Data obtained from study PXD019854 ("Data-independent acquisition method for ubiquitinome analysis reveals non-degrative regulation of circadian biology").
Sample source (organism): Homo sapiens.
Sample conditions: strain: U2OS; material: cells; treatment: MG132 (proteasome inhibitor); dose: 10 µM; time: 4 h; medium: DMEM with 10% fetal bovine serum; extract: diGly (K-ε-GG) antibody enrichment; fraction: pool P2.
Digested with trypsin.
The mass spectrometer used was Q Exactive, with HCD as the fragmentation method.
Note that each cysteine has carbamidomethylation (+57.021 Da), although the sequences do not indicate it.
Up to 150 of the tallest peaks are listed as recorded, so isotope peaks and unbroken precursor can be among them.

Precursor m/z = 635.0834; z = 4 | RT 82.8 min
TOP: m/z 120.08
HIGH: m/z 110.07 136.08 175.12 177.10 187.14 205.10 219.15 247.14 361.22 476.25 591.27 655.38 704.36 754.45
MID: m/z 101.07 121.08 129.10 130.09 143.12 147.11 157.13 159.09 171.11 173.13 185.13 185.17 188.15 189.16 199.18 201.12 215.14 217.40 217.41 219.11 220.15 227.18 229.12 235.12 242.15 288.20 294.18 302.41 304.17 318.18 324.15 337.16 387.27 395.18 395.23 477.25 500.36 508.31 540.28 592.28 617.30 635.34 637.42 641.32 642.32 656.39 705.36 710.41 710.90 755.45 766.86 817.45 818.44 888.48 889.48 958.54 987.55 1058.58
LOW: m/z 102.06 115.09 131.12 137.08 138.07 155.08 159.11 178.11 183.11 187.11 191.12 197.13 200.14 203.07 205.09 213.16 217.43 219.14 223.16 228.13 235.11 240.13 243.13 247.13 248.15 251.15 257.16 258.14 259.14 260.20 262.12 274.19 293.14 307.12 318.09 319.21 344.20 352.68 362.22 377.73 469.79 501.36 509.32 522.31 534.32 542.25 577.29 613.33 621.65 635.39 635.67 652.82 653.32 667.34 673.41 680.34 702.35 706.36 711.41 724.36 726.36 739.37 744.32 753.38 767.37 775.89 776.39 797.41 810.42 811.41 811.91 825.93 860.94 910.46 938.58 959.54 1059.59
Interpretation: VFAWHPHTNK(gg)FAVALLDDSVR - firm, 99%
Formula: C117H173N33O31 | Precursor mass error: +2.7 ppm | Protein match: Aladin (AAAS, Q9NRG9) | Position in protein: 156-176 | Species: Homo sapiens | Neutral mass: 2536.304 Da
Annotation: y1 +R = 175.12 | y2 +V = 274.19 | y3 +S = 361.22 | y4 +D = 476.25 | y5 +D = 591.27 | y6 +L = 704.36 | y6²⁺ = 352.68 | y7 +L = 817.45 | y8 +A = 888.48 | y9 +V = 987.55 | y10 +A = 1058.58 | b2 +VF = 247.14 | b3 +A = 318.18 | b5 +WH = 641.32 | b12²⁺ = 775.89 | b14²⁺ +VA = 860.94 | y2-NH3 = 257.16 | y3-NH3 = 344.20 | a2 = 219.15 | a5 = 613.33 | int. AV-CO = 143.12 | int. AL-CO = 157.13 | int. SV-CO = 159.11 | int. AV = 171.11 | int. AL = 185.13 | int. SV = 187.11 | int. FA-CO = 191.12 | int. LL-CO = 199.18 | int. LD-CO = 201.12 | int. DS = 203.07 | int. FA = 219.11 | int. LL = 227.18 | int. LD = 229.12 | int. HP = 235.12 | int. AVA = 242.15 | int. DDS = 318.09 | int. WH = 324.15 | int. AWH = 395.18 | int. FAWH = 542.25 | immonium H = 110.07 | immonium F = 120.08 | immonium W = 159.09 | immonium F M+1 = 121.08 | a2 M+1 = 220.15 | b2 M+1 = 248.15 | y3 M+1 = 362.22 | y4 M+1 = 477.25 | y5 M+1 = 592.28 | b5 M+1 = 642.32 | y6 M+1 = 705.36 | y6 M+2 = 706.36 | y8 M+1 = 889.48 | y10 M+1 = 1059.59